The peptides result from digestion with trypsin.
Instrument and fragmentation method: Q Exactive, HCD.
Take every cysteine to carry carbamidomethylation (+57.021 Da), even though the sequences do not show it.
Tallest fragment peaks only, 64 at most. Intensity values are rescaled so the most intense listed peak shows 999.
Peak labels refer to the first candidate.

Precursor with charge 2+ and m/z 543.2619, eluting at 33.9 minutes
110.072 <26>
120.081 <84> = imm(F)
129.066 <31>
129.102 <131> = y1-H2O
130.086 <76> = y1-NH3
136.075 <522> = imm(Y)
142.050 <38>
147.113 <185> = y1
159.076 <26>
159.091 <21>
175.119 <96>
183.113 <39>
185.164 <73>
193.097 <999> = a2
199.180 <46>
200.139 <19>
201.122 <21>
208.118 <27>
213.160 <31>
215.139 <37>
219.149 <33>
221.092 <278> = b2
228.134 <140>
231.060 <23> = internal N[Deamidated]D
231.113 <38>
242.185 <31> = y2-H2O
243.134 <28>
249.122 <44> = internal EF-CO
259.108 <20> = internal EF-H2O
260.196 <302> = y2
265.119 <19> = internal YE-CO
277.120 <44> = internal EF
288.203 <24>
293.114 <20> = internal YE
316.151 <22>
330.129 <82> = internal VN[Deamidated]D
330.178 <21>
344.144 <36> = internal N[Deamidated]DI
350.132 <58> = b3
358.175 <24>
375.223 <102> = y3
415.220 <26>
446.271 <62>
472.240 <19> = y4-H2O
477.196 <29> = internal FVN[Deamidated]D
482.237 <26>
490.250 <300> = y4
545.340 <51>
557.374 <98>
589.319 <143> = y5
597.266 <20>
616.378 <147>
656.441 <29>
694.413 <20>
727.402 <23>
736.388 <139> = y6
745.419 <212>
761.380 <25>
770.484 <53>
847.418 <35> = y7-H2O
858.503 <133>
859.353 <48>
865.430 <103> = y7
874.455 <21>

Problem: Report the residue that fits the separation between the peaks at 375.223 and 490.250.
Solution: The distance between the peaks is 115.027, which fits the residue mass of asparagine (N) with deamidation, 115.027.

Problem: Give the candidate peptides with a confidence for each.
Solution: GYEFVN[Deamidated]DIK (prob. 99%)

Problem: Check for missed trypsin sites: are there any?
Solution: No.

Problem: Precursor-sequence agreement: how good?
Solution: m/z calculated: 543.2611. Resulting error: +1.4 ppm.

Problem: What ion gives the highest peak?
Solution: The ion at m/z 193.097 is a2, corresponding to the first 2 residues (GY), charge 1+, minus CO.

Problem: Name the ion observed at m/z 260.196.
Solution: Ion y2 is the peak at m/z 260.196: the last 2 residues (IK), charge 1+.